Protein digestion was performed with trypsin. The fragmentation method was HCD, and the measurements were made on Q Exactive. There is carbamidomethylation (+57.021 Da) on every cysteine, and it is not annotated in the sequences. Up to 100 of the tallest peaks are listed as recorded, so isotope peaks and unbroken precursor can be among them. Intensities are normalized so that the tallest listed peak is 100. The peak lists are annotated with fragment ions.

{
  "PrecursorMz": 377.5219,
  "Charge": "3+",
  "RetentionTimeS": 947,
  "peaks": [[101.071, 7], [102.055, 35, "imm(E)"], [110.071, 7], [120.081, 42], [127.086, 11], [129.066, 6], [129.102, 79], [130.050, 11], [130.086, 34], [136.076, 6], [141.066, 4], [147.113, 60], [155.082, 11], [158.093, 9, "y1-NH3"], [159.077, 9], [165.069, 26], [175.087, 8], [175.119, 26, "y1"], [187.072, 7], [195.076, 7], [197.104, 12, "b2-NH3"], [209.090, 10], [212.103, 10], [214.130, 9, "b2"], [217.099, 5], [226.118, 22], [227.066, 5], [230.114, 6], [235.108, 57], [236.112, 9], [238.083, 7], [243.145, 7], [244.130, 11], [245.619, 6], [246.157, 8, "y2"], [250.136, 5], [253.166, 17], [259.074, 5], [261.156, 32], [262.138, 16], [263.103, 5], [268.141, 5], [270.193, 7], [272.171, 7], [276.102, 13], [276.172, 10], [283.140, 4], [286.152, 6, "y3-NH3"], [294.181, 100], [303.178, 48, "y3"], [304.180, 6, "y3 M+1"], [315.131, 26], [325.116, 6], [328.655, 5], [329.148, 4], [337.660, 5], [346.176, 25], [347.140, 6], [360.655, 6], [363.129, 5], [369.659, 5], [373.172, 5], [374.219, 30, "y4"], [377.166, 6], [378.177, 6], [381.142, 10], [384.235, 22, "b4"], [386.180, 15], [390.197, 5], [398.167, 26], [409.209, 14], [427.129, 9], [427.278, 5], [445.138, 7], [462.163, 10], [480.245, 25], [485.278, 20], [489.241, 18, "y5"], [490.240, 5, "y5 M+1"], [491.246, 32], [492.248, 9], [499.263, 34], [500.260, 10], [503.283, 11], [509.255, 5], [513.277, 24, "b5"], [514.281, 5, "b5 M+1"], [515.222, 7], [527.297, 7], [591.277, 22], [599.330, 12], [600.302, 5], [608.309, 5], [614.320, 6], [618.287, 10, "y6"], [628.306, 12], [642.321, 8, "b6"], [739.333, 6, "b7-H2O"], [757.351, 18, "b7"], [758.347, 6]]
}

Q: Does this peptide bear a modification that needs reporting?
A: No reportable modification.

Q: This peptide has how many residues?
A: A total of 11 residues.

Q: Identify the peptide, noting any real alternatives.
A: GRLGEEDAGAR (99%)

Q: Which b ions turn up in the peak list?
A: b2, b4, b5, b6 and b7.

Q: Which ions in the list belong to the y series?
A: y1, y2, y3, y4, y5 and y6.

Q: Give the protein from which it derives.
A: Myosin-14 (MYH14, Q7Z406, Homo sapiens), residues 1816 to 1826.